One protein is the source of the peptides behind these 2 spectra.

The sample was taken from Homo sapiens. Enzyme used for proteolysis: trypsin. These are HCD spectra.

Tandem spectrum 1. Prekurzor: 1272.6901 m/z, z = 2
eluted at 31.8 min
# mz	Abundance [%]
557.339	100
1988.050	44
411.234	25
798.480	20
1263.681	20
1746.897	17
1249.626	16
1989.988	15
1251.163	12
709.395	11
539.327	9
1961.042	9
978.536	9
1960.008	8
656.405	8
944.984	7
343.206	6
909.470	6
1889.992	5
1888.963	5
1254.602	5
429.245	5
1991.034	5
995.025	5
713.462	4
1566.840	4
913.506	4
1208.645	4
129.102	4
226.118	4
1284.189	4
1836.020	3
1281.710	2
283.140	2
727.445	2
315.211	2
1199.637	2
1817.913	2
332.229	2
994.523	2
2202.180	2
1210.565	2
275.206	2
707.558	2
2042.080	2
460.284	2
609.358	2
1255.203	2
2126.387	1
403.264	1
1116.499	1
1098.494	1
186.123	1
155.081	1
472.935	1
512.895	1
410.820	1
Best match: RSVPPATPATPTSPATVDAAVPGAGKK
Estimated probability: 99%
Fragment ions: [(557.339, "y6"), (1988.050, "b21"), (411.234, "internal PGAGK"), (798.480, "y9"), (1263.681, "b13"), (1746.897, "b18"), (709.395, "b7"), (978.536, "b10"), (656.405, "y7"), (944.984, "b20++"), (343.206, "b3"), (909.470, "b19++"), (1888.963, "b20"), (1991.034, "y22-NH3"), (995.025, "b21++ 13C"), (1566.840, "y17"), (913.506, "y10"), (129.102, "y1-H2O"), (226.118, "internal PGA"), (1281.710, "y14"), (283.140, "internal PGAG"), (727.445, "y8"), (315.211, "a3"), (1199.637, "b26++"), (1817.913, "b19"), (332.229, "y3"), (994.523, "b21++"), (2202.180, "y24"), (275.206, "y2"), (460.284, "y5"), (403.264, "y4"), (186.123, "internal GK"), (155.081, "internal PG")]

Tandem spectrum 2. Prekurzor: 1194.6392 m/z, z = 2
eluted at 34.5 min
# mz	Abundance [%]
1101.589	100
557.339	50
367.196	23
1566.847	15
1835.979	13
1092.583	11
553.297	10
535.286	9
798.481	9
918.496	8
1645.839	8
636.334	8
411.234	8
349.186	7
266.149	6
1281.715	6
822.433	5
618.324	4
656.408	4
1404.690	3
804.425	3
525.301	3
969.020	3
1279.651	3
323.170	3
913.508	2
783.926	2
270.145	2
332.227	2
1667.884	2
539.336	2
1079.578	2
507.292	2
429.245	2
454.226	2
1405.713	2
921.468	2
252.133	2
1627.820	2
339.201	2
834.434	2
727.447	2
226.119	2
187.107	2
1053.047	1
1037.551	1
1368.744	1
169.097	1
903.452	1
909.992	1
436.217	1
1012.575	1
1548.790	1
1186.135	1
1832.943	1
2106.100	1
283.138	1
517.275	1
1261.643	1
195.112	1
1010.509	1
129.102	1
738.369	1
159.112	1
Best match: SVPPATPATPTSPATVDAAVPGAGKK
Estimated probability: 99%
Fragment ions: [(1101.589, "y24++"), (557.339, "y6"), (367.196, "internal PPAT"), (1566.847, "y17"), (1835.979, "y20"), (1092.583, "y24-H2O++"), (553.297, "b6"), (535.286, "b6-H2O"), (798.481, "y9"), (918.496, "y20++"), (411.234, "internal PGAGK"), (266.149, "b3-H2O"), (1281.715, "y14"), (822.433, "b9"), (656.408, "y7"), (804.425, "b9-H2O"), (525.301, "a6"), (969.020, "y21++"), (913.508, "y10"), (783.926, "y17++"), (270.145, "internal PAT"), (332.227, "y3"), (1667.884, "y18"), (454.226, "internal PTSPA"), (252.133, "internal PAT-H2O"), (339.201, "internal AAVP"), (727.447, "y8"), (226.119, "internal PGA"), (187.107, "b2"), (1368.744, "y15"), (169.097, "b2-H2O"), (1012.575, "y11"), (1186.135, "parent-NH3++"), (283.138, "internal PGAG"), (195.112, "internal PP"), (129.102, "y1-H2O"), (159.112, "a2")]

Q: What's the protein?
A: Phostensin (PPP1R18, Q6NYC8).

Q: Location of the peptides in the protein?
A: RSVPPATPATPTSPATVDAAVPGAGKK (478-504), SVPPATPATPTSPATVDAAVPGAGKK (479-504).

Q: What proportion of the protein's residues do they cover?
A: Residues covered: 27; residues in the protein: 613; coverage: 4%.